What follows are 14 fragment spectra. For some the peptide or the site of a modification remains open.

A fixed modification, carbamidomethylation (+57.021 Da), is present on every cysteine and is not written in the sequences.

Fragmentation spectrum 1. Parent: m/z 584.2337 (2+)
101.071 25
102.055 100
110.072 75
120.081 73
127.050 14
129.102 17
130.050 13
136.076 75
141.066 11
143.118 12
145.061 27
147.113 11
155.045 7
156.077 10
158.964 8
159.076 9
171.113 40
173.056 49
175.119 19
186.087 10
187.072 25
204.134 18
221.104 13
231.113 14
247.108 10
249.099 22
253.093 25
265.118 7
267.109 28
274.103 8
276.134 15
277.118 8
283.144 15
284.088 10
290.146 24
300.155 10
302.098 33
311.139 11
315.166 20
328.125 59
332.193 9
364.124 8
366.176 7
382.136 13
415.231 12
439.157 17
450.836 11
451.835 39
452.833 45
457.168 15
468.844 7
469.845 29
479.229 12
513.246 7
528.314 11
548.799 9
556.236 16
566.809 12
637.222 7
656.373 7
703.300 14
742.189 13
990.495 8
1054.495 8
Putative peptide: DGEYFVEHDG
Est. probability: 0.99
Peak identities:
- 102.055: E immonium
- 110.072: H immonium
- 120.081: F immonium
- 136.076: Y immonium
- 145.061: a2
- 155.045: b2-H2O
- 173.056: b2
- 274.103: a3
- 284.088: b3-H2O
- 302.098: b3
- 328.125: y3
- 364.124: int EHD-H2O
- 366.176: int VEH
- 382.136: int EHD
- 439.157: y4-H2O
- 457.168: y4
- 513.246: int FVEH
- 556.236: y5
- 703.300: y6

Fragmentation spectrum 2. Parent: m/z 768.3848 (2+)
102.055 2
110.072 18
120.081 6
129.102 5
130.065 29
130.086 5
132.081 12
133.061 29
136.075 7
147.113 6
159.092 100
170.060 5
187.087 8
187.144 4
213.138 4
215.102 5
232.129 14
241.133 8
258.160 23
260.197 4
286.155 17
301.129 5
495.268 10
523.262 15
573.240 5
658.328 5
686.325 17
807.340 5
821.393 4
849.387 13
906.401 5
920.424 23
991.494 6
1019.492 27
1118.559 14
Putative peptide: INSAHYYAVVWVN
Est. probability: 0.99
Peak identities:
- 110.072: H immonium
- 133.061: y1
- 136.075: Y immonium
- 159.092: W immonium
- 215.102: y2-NH3
- 232.129: y2
- 258.160: int VW-CO
- 286.155: int VW
- 301.129: int HY
- 495.268: a5
- 523.262: b5
- 658.328: a6
- 686.325: b6
- 821.393: a7
- 849.387: b7
- 920.424: b8
- 991.494: a9
- 1019.492: b9
- 1118.559: b10

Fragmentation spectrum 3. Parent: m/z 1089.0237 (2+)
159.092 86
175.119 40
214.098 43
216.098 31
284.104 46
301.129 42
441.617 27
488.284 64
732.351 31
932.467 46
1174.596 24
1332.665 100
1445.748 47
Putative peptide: WNTDNTLGTEITVEDQ[Deamidated]LAR
Est. probability: 0.85
Peak identities:
- 159.092: W immonium
- 175.119: y1
- 216.098: int NT
- 284.104: b2-NH3
- 301.129: b2
- 488.284: y4
- 732.351: y6
- 932.467: y8
- 1174.596: y10
- 1332.665: y12
- 1445.748: y13

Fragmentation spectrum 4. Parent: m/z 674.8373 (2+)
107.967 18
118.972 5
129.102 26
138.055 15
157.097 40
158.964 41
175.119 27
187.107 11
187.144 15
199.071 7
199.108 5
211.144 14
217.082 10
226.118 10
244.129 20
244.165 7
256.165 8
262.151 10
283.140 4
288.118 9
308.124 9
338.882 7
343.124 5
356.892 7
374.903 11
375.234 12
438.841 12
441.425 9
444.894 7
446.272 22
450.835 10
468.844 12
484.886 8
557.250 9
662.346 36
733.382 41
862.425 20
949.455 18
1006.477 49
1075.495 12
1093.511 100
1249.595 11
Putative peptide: VGVSGSEASEALSR
Est. probability: 0.99
Peak identities:
- 129.102: a2
- 157.097: b2
- 175.119: y1
- 187.107: int VS
- 199.071: int SE-H2O
- 217.082: int SE
- 226.118: int GVS-H2O
- 244.129: int GVS
- 256.165: b3
- 262.151: y2
- 288.118: int SEA
- 375.234: y3
- 446.272: y4
- 662.346: y6
- 733.382: y7
- 862.425: y8
- 949.455: y9
- 1006.477: y10
- 1075.495: y11-H2O
- 1093.511: y11
- 1249.595: y13

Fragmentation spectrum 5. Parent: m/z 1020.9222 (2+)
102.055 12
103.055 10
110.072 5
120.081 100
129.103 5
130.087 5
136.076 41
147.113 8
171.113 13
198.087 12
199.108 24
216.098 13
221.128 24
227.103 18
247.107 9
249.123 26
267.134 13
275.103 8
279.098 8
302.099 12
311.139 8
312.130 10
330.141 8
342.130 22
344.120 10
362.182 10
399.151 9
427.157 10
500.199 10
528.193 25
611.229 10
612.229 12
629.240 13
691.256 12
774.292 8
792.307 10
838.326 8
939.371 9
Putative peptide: TPEDGEYFVEYDGGNTFT
Est. probability: 0.90
Peak identities:
- 102.055: y1-H2O
- 120.081: F immonium
- 136.076: Y immonium
- 171.113: a2
- 198.087: int NT-H2O
- 199.108: b2
- 216.098: int NT
- 227.103: int PE
- 249.123: y2-H2O
- 267.134: y2
- 279.098: int YD
- 302.099: int EDG
- 311.139: int YF
- 330.141: int GGNT
- 342.130: int PED
- 344.120: int DGGN
- 399.151: int PEDG
- 500.199: b5
- 528.193: int PEDGE
- 611.229: b6-H2O
- 629.240: b6
- 691.256: int PEDGEY
- 774.292: b7-H2O
- 792.307: b7
- 939.371: b8

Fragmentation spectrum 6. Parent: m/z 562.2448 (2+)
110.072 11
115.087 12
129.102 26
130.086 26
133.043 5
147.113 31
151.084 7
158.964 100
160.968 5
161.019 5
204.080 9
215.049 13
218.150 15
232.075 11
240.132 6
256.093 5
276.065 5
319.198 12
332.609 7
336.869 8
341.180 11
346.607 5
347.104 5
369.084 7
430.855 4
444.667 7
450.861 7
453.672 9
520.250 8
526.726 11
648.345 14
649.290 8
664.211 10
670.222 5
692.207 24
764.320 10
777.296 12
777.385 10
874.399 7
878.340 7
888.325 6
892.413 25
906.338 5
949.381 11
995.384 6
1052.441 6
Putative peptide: ACDEGHITAK, carrying a sodium ion in place of a proton (+21.982 Da) at an undetermined site
Est. probability: 0.90
Peak identities:
- 110.072: H immonium
- 129.102: y1-H2O
- 130.086: y1-NH3
- 133.043: C(cam) immonium
- 147.113: y1
- 204.080: a2
- 218.150: y2
- 232.075: b2
- 276.065: int CD
- 319.198: y3
- 346.607: b6^2+
- 347.104: b3
- 444.667: b8-H2O^2+
- 453.672: b8^2+
- 526.726: y9^2+
- 664.211: a6
- 692.207: b6
- 777.385: y7
- 874.399: y8-H2O
- 878.340: a8
- 888.325: b8-H2O
- 892.413: y8
- 906.338: b8
- 1052.441: y9

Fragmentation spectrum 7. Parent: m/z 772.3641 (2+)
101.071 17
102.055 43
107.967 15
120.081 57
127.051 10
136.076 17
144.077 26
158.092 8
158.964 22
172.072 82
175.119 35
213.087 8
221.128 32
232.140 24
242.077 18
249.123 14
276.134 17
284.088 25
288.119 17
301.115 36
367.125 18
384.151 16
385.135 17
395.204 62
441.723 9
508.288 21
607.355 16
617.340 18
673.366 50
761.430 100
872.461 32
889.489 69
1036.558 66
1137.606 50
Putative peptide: NGEAFQLM[Oxidation]ELYGR
Est. probability: 0.99
Peak identities:
- 101.071: Q immonium
- 102.055: E immonium
- 120.081: F immonium
- 136.076: Y immonium
- 144.077: a2
- 158.092: y1-NH3
- 172.072: b2
- 175.119: y1
- 232.140: y2
- 284.088: b3-NH3
- 301.115: b3
- 395.204: y3
- 508.288: y4

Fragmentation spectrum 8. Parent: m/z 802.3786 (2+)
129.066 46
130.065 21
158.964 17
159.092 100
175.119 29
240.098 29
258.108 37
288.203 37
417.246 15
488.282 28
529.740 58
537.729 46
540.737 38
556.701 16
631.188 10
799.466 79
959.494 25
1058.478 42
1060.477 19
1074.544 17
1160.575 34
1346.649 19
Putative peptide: EQWSNCPTIAQ[Deamidated]IR
Est. probability: 0.99
Peak identities:
- 159.092: W immonium
- 175.119: y1
- 240.098: b2-H2O
- 258.108: b2
- 288.203: y2
- 417.246: y3
- 488.282: y4
- 799.466: y7
- 959.494: y8
- 1160.575: y10
- 1346.649: y11

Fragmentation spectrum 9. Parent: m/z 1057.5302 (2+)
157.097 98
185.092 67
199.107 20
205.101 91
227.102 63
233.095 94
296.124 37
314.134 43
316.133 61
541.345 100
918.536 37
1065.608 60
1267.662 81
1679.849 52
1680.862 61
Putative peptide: TMTTPESVSDFYTLPVGIR
Est. probability: 0.90
Peak identities:
- 157.097: int VG
- 199.107: int TP
- 205.101: a2
- 227.102: int PE
- 233.095: b2
- 296.124: int PES-H2O
- 314.134: int PES
- 316.133: b3-H2O
- 541.345: y5
- 918.536: y8
- 1065.608: y9
- 1267.662: y11
- 1679.849: y15
- 1680.862: y15 isotope

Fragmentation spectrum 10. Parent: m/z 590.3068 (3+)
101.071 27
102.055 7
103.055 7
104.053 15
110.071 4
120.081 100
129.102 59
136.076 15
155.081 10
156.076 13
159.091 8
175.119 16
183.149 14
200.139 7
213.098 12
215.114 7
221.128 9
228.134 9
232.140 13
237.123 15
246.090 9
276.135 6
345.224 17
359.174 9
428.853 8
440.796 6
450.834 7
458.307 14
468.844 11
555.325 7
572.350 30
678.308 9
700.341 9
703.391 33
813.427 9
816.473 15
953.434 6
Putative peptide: FKDGETFQLMNLLGR
Est. probability: 0.98
Peak identities:
- 101.071: Q immonium
- 102.055: E immonium
- 104.053: M immonium
- 120.081: F immonium
- 175.119: y1
- 200.139: int NL-CO
- 215.114: y2-NH3
- 228.134: int NL
- 232.140: y2
- 246.090: int MN
- 276.135: int FQ
- 345.224: y3
- 359.174: int LMN
- 458.307: y4
- 555.325: y5-NH3
- 572.350: y5
- 678.308: b6
- 703.391: y6
- 816.473: y7
- 953.434: b8

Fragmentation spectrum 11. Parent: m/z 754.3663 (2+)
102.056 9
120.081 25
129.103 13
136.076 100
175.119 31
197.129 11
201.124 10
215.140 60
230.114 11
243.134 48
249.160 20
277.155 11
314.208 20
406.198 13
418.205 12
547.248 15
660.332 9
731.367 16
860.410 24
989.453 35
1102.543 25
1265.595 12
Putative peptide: ELYLEEALQ[Deamidated]NER
Est. probability: 0.98
Peak identities:
- 102.056: a1
- 136.076: Y immonium
- 175.119: y1
- 215.140: a2
- 243.134: b2
- 249.160: int LY-CO
- 277.155: int LY
- 406.198: b3
- 418.205: y3
- 547.248: y4
- 660.332: y5
- 731.367: y6
- 860.410: y7
- 989.453: y8
- 1102.543: y9
- 1265.595: y10

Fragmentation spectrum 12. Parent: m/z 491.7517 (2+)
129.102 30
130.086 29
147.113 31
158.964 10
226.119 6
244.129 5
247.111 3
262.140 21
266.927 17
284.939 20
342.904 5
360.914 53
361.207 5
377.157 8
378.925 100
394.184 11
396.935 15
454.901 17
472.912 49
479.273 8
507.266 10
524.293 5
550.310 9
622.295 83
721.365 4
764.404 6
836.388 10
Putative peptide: KERAVVDK plus a calcium ion in place of two protons (+37.947 Da), site not determined
Est. probability: 0.40
Peak identities:
- 129.102: y1-H2O
- 130.086: y1-NH3
- 147.113: y1
- 244.129: y2-H2O
- 262.140: y2
- 361.207: y3
- 622.295: b5
- 721.365: b6
- 836.388: b7

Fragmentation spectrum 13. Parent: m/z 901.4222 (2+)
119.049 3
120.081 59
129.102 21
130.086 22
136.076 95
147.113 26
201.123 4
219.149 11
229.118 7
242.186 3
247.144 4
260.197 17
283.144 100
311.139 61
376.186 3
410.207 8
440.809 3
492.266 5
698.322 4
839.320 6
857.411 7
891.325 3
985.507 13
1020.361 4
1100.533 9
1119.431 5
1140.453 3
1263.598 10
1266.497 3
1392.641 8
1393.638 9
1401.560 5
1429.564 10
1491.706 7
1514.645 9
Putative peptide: YFVEYDGGNTFNILK plus a sodium ion in place of a proton (+21.982 Da), site not determined
Est. probability: 0.90
Peak identities:
- 120.081: F immonium
- 129.102: y1-H2O
- 130.086: y1-NH3
- 136.076: Y immonium
- 147.113: y1
- 201.123: int VE-CO
- 219.149: int FV-CO
- 229.118: int VE
- 242.186: y2-H2O
- 247.144: int FV
- 260.197: y2
- 283.144: a2
- 311.139: b2
- 376.186: int FVE
- 410.207: b3
- 839.320: b6
- 1100.533: y10
- 1263.598: y11
- 1392.641: y12
- 1393.638: y12 isotope
- 1429.564: b12
- 1491.706: y13

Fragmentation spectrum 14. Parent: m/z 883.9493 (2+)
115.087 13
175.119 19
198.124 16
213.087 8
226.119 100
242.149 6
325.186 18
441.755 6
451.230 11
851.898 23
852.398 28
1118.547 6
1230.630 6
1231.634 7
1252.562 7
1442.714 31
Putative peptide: PQVPDLNELTEEQVR
Est. probability: 0.90
Peak identities:
- 175.119: y1
- 198.124: a2
- 213.087: int PD
- 226.119: b2
- 325.186: b3
- 1230.630: y10
- 1231.634: y10 isotope
- 1442.714: y12

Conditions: Species sampled: Rattus norvegicus. Scent marks, urine or clitoral gland extracts diluted in 25 mM ammonium bicarbonate, in-solution trypsin digestion; nanoLC C18 (50 cm) 3-40% acetonitrile gradient, Q Exactive or Q Exactive HF, DDA top-10 HCD, label-free quantification. Digest: trypsin.